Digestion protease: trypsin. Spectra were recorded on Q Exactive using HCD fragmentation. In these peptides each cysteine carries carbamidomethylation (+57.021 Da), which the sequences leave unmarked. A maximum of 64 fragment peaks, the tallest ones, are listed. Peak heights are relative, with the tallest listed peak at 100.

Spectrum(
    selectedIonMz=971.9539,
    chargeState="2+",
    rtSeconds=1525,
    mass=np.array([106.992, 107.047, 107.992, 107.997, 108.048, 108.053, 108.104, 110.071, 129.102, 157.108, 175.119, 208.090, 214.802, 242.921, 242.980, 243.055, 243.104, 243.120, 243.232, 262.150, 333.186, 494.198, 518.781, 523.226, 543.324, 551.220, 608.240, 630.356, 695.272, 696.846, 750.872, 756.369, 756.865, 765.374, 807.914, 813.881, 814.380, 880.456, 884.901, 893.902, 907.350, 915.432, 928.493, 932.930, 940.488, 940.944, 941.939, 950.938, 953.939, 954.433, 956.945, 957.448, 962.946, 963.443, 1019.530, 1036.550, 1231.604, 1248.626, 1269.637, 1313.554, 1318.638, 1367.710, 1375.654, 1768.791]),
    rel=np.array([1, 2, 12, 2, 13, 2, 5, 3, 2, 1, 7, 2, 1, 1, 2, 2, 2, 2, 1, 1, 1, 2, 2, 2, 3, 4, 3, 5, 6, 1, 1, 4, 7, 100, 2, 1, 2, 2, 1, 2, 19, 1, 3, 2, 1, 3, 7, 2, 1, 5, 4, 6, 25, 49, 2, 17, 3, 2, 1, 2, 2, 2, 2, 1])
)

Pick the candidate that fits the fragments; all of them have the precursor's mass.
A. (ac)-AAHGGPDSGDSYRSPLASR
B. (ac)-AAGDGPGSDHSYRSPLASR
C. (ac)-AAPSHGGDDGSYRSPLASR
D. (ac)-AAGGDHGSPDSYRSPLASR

Answer: D ((ac)-AAGGDHGSPDSYRSPLASR). Matched ions (b and y): 12 for A, 14 for B, 12 for C and 18 for D.

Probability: 99%
Peak identities: y_1 (175.119), y_2 (262.150), y_3 (333.186), y_5 (543.324), y_6 (630.356), y_9 (1036.550), y_9 2+ (518.781), y_11 (1248.626), y_13 2+ (696.846), y_14 2+ (765.374), y_18 2+ (915.432), b_6 (551.220), b_7 (608.240), b_8 (695.272), b_10 (907.350), b_13 (1313.554), b_18 (1768.791), b_18 2+ (884.901), y_1-H2O (157.108), y_9-NH3 (1019.530), y_11-NH3 (1231.604), y_12-NH3 (1318.638), y_13-NH3 (1375.654), y_14-H2O 2+ (756.369), y_14-NH3 2+ (756.865), y_15-H2O 2+ (813.881), y_15-NH3 2+ (814.380), a_6 (523.226), precursor-H2O 2+ (962.946), precursor-NH3 2+ (963.443), imm(H) (110.071)